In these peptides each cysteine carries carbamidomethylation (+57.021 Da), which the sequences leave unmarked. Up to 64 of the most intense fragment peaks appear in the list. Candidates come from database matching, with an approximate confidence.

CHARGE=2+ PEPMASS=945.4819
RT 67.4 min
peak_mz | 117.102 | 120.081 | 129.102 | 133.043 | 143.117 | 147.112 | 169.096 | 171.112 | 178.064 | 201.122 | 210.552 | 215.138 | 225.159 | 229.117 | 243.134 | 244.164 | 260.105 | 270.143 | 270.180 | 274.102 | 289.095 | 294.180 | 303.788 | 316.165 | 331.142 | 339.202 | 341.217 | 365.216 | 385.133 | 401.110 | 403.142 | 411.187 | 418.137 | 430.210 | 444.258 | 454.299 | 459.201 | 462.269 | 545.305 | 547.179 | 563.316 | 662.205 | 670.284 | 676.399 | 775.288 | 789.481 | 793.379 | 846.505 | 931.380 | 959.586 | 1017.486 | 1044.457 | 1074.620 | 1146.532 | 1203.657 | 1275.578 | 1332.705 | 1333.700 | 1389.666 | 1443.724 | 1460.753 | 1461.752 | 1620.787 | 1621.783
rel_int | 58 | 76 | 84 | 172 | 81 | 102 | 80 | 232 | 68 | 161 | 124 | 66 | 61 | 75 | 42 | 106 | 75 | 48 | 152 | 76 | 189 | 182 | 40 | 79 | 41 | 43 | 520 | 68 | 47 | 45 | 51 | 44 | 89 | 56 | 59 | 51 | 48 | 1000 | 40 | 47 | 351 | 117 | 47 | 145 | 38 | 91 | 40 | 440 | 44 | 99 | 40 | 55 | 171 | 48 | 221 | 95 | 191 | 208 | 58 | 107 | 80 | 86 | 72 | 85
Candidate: GLVCQEEDIGLLTPAFK
Assignment confidence: 0.99
PTMs: only the fixed ones
Calculated monoisotopic mass: 1888.9605 Da
Precursor mass error: -5.9 ppm
Explained intensity: 75%
Cleavages seen: 15 of 16
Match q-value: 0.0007
Precursor neutral mass: 1888.949 Da
Matched peaks: y1 147.112, y2 294.180, y3 365.216, y4 462.269, y5 563.316, y6 676.399, y7 789.481, y8 846.505, y9 959.586, y10 1074.620, y11 1203.657, y12 1332.705, y13 1460.753, y14 1620.787, b2 171.112, b3 270.180, b4 430.210, b8 931.380, b9 1044.457, y1-H2O 129.102, y4-H2O 444.258, y5-H2O 545.305, y13-NH3 1443.724, b6-NH3 670.284, a2 143.117, internal PA 169.096, internal DI-CO 201.122, internal LT 215.138, internal DI 229.117, internal VC 260.105, internal TPA 270.143, internal CQ 289.095, internal PAF 316.165, internal CQE 418.137, internal CQEE 547.179, immonium F 120.081, immonium C(cam) 133.043, y12 13C 1333.700, y13 13C 1461.752, y14 13C 1621.783

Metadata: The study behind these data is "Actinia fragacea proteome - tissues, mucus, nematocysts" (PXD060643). The biological source of the sample is Actinia fragacea. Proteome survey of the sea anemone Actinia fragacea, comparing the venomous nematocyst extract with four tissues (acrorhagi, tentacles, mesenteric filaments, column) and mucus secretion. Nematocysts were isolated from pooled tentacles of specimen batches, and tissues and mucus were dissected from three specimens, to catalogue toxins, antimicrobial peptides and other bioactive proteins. Sample details: extract: SDT buffer protein extract, trypsin digest. The peptides come from proteins digested with trypsin. The peptide ions were fragmented by HCD; the mass spectrometer was Q Exactive HF.